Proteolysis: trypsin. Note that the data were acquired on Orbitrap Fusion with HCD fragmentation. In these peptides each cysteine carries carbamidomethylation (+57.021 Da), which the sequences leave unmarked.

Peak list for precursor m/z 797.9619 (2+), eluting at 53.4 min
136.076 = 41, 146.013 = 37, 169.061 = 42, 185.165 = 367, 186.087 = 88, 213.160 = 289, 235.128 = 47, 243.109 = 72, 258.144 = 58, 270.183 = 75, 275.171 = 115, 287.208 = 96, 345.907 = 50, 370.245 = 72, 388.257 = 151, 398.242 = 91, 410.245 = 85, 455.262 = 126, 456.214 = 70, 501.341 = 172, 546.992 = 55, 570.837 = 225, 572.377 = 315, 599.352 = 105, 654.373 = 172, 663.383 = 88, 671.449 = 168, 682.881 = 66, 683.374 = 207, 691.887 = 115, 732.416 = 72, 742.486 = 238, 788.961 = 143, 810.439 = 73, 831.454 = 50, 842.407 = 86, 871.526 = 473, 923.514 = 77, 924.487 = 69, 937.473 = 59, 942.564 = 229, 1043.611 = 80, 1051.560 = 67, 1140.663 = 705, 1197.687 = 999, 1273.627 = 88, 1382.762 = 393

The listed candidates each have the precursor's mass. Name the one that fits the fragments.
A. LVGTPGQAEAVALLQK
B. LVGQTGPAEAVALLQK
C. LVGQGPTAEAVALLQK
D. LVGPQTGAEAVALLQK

Best fit: C

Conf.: very high, 99%
Explained peaks: 275.171 is y2 | 388.257 is y3 | 501.341 is y4 | 572.377 is y5 | 671.449 is y6 | 742.486 is y7 | 871.526 is y8 | 942.564 is y9 | 1043.611 is y10 | 1140.663 is y11 | 570.837 is y11(2+) | 1197.687 is y12 | 599.352 is y12(2+) | 663.383 is y13(2+) | 1382.762 is y14 | 691.887 is y14(2+) | 213.160 is b2 | 270.183 is b3 | 398.242 is b4 | 455.262 is b5 | 924.487 is b10 | 258.144 is y2-17 | 370.245 is y3-18 | 654.373 is y13-18(2+) | 682.881 is y14-18(2+) | 683.374 is y14-17(2+) | 732.416 is y15-18(2+) | 185.165 is a2 | 788.961 is precursor-18(2+) | 186.087 is int(GQ) | 243.109 is int(GQG)